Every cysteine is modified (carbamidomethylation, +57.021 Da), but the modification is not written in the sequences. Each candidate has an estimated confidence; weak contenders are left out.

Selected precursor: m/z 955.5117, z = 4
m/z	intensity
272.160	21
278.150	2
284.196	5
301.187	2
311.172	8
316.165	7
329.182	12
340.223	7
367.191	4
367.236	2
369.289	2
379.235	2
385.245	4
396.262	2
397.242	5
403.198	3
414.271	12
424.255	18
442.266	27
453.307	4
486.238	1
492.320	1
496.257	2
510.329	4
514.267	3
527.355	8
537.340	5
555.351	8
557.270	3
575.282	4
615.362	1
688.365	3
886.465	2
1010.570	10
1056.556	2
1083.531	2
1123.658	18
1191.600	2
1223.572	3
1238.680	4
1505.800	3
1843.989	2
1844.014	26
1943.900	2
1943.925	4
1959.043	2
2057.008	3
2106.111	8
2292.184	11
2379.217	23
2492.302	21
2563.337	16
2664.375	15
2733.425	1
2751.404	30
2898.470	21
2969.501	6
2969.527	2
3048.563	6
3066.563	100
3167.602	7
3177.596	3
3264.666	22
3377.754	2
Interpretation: SALLGIPTPAFSTALSWFDGYRTKDLPANLLQAQR
Confidence in the match: secure
PTMs: none
Chemical formula: C175H272N46O50
Monoisotopic mass: 3818.0155 Da
Share of listed intensity explained: 83%
Bond coverage: 21 of 34
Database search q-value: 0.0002
Ion assignments: [(3066.56, "y27"), (2751.40, "y24"), (442.27, "b5"), (1844.01, "y16"), (2379.22, "y20"), (3264.67, "y29"), (2898.47, "y25"), (272.16, "b3"), (2492.30, "y21"), (424.26, "b5-H2O"), (1123.66, "y10"), (2563.34, "y22"), (2664.38, "y23"), (414.27, "a5"), (2292.18, "y19"), (1010.57, "y9"), (555.35, "b6"), (2106.11, "y18"), (527.36, "a6"), (316.17, "internal-PAF"), (3167.60, "y28"), (3048.56, "y27-H2O"), (284.20, "internal-LLG"), (537.34, "b6-H2O"), (1238.68, "y11"), (385.25, "b4"), (575.28, "internal-PAFSTA"), (514.27, "internal-PTPAF"), (403.20, "internal-PAFS"), (1959.04, "y17"), (1056.56, "y28+++"), (367.24, "b4-H2O"), (2969.53, "y26"), (3377.75, "y30"), (615.36, "y5"), (2733.43, "y24-H2O")]

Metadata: The sample under study is from Verticillium dahliae JR2. Mycelium grown 5 days in potato dextrose medium; protein extraction, GFP-Trap agarose pull-down, chloroform-methanol extraction, trypsin digest with RapiGest, StageTip cleanup; nanoLC-MS/MS on Q Exactive HF (HCD), MaxQuant/Perseus label-free analysis. Digested with trypsin. Which instrument? Q Exactive HF. The peak lists were processed by MaxQuant, which moves fragments of known charge to their 1+ m/z.